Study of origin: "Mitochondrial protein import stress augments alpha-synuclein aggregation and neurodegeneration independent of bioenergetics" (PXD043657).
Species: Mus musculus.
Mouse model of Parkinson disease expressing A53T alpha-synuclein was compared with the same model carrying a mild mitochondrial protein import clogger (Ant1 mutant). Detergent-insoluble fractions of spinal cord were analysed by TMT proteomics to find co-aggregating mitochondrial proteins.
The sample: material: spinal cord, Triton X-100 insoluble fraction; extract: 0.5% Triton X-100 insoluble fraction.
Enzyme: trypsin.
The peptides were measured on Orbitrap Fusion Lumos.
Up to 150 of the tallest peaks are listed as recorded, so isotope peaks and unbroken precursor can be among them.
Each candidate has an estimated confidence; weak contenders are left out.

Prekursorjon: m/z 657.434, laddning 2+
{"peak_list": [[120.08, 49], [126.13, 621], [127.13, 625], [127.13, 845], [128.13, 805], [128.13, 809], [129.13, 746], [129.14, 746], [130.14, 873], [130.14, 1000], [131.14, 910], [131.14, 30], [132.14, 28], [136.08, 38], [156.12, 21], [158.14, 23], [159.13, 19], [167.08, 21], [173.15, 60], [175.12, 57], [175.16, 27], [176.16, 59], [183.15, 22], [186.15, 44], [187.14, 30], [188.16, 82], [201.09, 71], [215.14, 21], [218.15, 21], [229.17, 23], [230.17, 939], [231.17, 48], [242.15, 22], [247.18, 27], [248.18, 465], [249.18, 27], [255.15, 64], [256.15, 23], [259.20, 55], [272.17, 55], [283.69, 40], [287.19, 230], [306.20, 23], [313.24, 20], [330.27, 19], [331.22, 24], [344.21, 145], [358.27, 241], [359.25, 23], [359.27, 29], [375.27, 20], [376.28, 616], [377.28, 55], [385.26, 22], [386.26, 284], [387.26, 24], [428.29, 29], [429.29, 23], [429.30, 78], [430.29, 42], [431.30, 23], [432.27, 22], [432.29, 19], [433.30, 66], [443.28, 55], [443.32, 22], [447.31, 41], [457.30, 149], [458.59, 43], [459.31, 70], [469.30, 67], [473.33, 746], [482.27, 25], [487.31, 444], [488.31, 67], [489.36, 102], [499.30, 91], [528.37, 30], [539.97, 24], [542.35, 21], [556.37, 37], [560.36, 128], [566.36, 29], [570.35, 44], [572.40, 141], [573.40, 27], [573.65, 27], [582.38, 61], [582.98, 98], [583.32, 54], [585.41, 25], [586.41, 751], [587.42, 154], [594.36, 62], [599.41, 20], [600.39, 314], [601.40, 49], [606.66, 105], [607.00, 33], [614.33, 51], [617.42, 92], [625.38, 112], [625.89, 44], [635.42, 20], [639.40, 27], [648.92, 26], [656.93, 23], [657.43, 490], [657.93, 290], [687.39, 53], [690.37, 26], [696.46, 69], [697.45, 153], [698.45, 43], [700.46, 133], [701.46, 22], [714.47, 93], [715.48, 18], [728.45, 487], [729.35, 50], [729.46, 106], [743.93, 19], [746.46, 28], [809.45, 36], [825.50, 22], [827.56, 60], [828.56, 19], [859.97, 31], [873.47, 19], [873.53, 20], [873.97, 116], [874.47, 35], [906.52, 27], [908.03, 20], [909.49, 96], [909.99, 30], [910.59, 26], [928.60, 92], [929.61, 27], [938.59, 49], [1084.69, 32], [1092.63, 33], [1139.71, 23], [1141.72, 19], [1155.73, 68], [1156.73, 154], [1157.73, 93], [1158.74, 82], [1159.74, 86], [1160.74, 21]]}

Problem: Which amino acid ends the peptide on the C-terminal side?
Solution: Lysine, K.

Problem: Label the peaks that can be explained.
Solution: 376.28 y1, 489.36 y2, 586.41 y3, 714.47 y4, 827.56 y5, 928.60 y6, 287.19 b1, 386.26 b2, 487.31 b3, 600.39 b4, 728.45 b5, 825.50 b6, 938.59 b7, 359.25 y1-NH3, 696.46 y4-H2O, 697.45 y4-NH3, 910.59 y6-H2O, 469.30 b3-H2O, 582.38 b4-H2O, 259.20 a1, 358.27 a2, 459.31 a3, 572.40 a4, 700.46 a5, 648.92 precursor-NH3^2, 657.43 precursor^2, 187.14 TI-CO internal, 215.14 TI internal, 242.15 IQ internal, 230.17 tag ion, 126.13 reporter, 127.13 reporter, 127.13 reporter, 128.13 reporter, 128.13 reporter, 129.13 reporter, 129.14 reporter, 130.14 reporter, 130.14 reporter, 131.14 reporter, 131.14 reporter, 132.14 reporter+i, 231.17 tag ion+i, 359.27 a2+i, 377.28 y1+i, 387.26 b2+i, 488.31 b3+i, 573.40 a4+i, 587.42 y3+i, 601.40 b4+i, 657.93 precursor^2+i, 698.45 y4-NH3+i, 701.46 a5+i, 715.48 y4+i, 729.46 b5+i, 828.56 y5+i, 929.61 y6+i

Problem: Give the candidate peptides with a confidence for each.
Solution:
1) (tmt)-GVTIQPLK(tmt), probability 99%